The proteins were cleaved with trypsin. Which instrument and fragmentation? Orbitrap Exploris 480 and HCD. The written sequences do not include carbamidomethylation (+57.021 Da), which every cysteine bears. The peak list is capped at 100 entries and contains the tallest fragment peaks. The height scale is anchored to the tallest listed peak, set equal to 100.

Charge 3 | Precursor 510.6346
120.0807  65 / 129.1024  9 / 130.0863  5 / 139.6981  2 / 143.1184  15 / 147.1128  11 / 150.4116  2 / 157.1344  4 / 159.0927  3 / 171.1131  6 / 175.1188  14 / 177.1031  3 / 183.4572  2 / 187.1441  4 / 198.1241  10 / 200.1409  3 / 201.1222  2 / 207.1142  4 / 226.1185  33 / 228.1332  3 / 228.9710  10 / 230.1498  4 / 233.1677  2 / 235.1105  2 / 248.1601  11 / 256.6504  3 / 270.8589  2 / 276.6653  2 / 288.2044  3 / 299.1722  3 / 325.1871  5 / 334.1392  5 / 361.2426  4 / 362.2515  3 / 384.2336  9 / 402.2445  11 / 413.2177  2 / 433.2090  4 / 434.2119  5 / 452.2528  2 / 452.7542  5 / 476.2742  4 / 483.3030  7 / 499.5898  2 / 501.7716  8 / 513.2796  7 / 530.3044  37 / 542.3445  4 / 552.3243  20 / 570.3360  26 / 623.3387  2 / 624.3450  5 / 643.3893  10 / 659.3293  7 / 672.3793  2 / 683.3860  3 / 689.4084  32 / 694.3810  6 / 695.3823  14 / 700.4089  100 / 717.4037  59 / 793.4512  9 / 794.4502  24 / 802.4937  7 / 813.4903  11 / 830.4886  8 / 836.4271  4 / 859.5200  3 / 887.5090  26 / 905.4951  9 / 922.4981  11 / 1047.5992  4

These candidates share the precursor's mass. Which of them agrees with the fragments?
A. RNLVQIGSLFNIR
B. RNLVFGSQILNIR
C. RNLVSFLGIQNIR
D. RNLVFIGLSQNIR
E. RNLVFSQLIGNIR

Answer: C, RNLVSFLGIQNIR. The number of matched b and y ions is 6 for A, 6 for B, 14 for C, 7 for D and 8 for E.

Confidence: confident, 99%
Annotated peaks: 175.1188 [y1], 288.2044 [y2], 402.2445 [y3], 530.3044 [y4], 643.3893 [y5], 700.4089 [y6], 813.4903 [y7], 1047.5992 [y9], 384.2336 [b3], 483.3030 [b4], 570.3360 [b5], 717.4037 [b6], 830.4886 [b7], 887.5090 [b8], 513.2796 [y4-NH3], 683.3860 [y6-NH3], 552.3243 [b5-H2O], 276.6653 [b5-H2O++], 542.3445 [a5], 689.4084 [a6], 802.4937 [a7], 859.5200 [a8], 143.1184 [internal-LG-CO], 171.1131 [internal-LG], 200.1409 [internal-NL-CO], 228.1332 [internal-NL], 299.1722 [internal-GIQ], 120.0807 [imm. F]